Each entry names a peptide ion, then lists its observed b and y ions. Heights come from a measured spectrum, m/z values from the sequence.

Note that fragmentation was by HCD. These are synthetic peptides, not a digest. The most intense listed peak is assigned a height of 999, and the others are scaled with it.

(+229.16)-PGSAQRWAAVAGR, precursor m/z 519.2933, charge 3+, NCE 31
175.119 400 y1+
303.178 180 y3+
402.246 160 y4+
413.740 679 b6++
443.754 120 y8++
471.276 220 b3+
473.283 480 y5+
507.783 80 y9++
542.314 549 b4+
543.302 140 y10++
544.320 639 y6+
577.817 500 b9++
615.329 180 y12++
627.351 879 b10++
662.870 759 b11++
670.372 270 b5+
691.381 999 b12++
730.399 949 y7+

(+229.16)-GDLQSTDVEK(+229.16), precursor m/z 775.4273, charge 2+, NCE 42
287.192 120 b1+
376.276 529 y1+
402.219 999 b2+
505.318 240 y2+
515.303 250 b3+
604.387 310 y3+
643.361 300 b4+
719.414 80 y4+
730.393 110 b5+
820.461 70 y5+
831.441 30 b6+
907.493 100 y6+
946.468 420 b7+
1035.552 30 y7+
1045.536 60 b8+
1148.636 50 y8+
1174.579 50 b9+

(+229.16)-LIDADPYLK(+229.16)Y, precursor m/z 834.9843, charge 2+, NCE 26
343.254 130 b1+
456.338 80 b2+
539.339 80 y2+
571.365 300 b3+
642.402 50 b4+
652.423 40 y3+
744.447 250 b9++
757.429 899 b5+
912.539 999 y5+
1017.545 30 b7+
1027.566 70 y6+
1098.603 290 y7+
1130.630 40 b8+
1213.630 120 y8+
1326.714 130 y9+

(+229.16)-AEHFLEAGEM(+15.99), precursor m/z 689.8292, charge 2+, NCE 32
166.053 849 y1+
295.096 110 y2+
301.207 60 b1+
352.117 210 y3+
414.234 480 b5++
423.154 210 y4+
430.250 320 b2+
478.756 999 b6++
514.274 450 b7++
542.785 400 b8++
552.197 30 y5+
567.309 999 b3+
607.306 200 b9++
665.281 20 y6+
714.377 589 b4+
827.461 330 b5+
956.504 420 b6+
1027.541 190 b7+
1084.562 120 b8+
1213.605 80 b9+

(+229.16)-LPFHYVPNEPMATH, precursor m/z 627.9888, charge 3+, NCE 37
156.077 370 y1+
257.124 120 y2+
328.162 70 y3+
343.254 190 b1+
362.721 909 b4++
440.307 50 b2+
444.252 230 b5++
448.700 50 y8++
459.202 20 y4+
493.787 50 b6++
556.255 260 y5+
587.375 999 b3+
599.335 10 b8++
663.856 40 b9++
685.297 20 y6+
712.382 10 b10++
724.434 260 b4+
799.340 40 y7+
887.498 100 b5+
896.393 170 y8+
986.566 80 b6+
995.461 20 y9+

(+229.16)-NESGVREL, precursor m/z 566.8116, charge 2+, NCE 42
132.102 100 y1+
261.145 20 y2+
344.213 190 b1+
417.246 70 y3+
436.743 370 b6++
473.256 300 b2+
501.264 120 b7++
516.314 30 y4+
560.288 200 b3+
573.336 90 y5+
617.309 999 b4+
660.367 360 y6+
716.378 430 b5+
789.410 140 y7+

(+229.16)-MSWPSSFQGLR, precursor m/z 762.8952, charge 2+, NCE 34
175.119 619 y1+
288.203 30 y2+
345.224 100 y3+
361.211 779 b1+
446.238 30 y8++
448.243 889 b2+
473.283 60 y4+
620.352 50 y5+
634.322 749 b3+
707.383 70 y6+
731.375 20 b4+
794.416 100 y7+
818.407 120 b5+
891.468 999 y8+
905.439 180 b6+
1052.507 100 b7+
1077.548 220 y9+
1164.580 450 y10+
1180.566 80 b8+
1237.587 90 b9+
1350.671 70 b10+

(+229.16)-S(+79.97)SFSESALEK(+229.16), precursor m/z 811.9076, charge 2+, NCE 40
376.276 999 y1+
397.169 160 b1+
505.318 599 y2+
618.402 330 y3+
689.440 210 y4+
776.472 270 y5+
905.514 90 y6+
992.546 170 y7+
1139.615 50 y8+
1226.647 40 y9+

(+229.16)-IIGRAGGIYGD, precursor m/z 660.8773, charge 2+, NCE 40
134.045 197 y1+
191.066 279 y2+
343.254 999 b1+
354.130 393 y3+
370.753 49 b5++
399.263 49 b6++
427.774 459 b7++
456.338 426 b2+
484.316 246 b8++
513.360 164 b3+
565.848 262 b9++
594.359 229 b10++
808.395 49 y8+
854.541 115 b7+
865.416 311 y9+
967.625 65 b8+
978.500 622 y10+

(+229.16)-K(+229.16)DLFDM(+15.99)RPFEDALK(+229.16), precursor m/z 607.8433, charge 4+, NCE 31
351.731 428 b2++
376.276 143 y1+
539.321 999 b5++
560.397 285 y3+
623.659 285 b11+++
675.424 71 y4+
676.366 500 y9++
863.955 143 y12++
1048.588 71 y7+